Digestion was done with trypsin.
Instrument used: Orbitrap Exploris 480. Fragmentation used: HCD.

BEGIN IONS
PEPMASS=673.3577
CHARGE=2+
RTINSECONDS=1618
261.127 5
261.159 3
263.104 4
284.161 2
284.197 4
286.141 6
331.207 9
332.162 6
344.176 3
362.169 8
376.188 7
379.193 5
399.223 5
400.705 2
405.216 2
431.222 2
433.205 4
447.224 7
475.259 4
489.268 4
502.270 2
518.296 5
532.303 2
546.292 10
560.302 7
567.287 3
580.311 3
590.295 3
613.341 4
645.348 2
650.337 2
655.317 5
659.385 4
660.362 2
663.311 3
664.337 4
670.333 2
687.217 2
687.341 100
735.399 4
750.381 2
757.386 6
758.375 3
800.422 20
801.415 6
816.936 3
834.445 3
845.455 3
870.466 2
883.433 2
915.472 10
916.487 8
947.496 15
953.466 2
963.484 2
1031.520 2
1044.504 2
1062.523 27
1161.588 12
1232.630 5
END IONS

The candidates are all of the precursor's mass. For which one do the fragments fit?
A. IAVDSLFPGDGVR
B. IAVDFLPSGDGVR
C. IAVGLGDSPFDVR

B fits best. The b and y ions that match come to 7 for A, 13 for B and 4 for C.

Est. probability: 99%
Peak assignments: FL internal 261.16; DF internal 263.10; b3 284.20; AVD internal 286.14; y3 331.21; y7(2+) 344.18; VDF internal 362.17; DFL internal 376.19; b4 399.22; AVDF internal 433.21; VDFL internal 475.26; a5 518.30; b5 546.29; y6 590.30; b6 659.39; y7 687.34; y8 800.42; y9 947.50; y10-H2O 1044.50; y10 1062.52; y11 1161.59; y12 1232.63